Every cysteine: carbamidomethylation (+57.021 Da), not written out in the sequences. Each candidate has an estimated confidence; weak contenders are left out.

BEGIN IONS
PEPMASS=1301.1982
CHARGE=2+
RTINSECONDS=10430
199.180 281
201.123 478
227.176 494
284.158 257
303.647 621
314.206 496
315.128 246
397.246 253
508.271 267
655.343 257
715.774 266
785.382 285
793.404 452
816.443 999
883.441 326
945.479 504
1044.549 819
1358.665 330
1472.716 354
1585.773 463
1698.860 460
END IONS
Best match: IKSTGDTIEVNAENLLETLSILID - 0.90
Modifications: none; Elemental formula: C113H193N27O42; Calculated monoisotopic mass: 2600.3796 Da; Precursor error: +0.8 ppm; Share of listed intensity explained: 63%; Backbone bonds with an ion: 7 of 23; Stretches of unproven order: I1-I8, N11-E13, E17-D24
Annotation: 816.443 b8 | 1044.549 b10 | 945.479 b9 | 314.206 internal LSI | 201.123 internal LS | 1585.773 b15 | 1698.860 b16 | 793.404 b15^2+ | 1472.716 b14 | 1358.665 b13 | 315.128 internal NAE

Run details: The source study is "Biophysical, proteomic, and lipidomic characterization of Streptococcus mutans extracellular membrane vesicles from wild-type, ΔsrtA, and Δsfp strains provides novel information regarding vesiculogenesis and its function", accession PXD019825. Organism: Streptococcus mutans serotype C. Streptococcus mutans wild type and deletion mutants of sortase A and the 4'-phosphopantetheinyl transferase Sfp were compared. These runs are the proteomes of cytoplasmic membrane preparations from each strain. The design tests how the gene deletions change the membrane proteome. Sample conditions: material: cytoplasmic membrane; medium: Terleckyj defined medium; genotype: srtA deletion. Proteins were subjected to digestion with trypsin. The spectra were recorded on Q Exactive HF.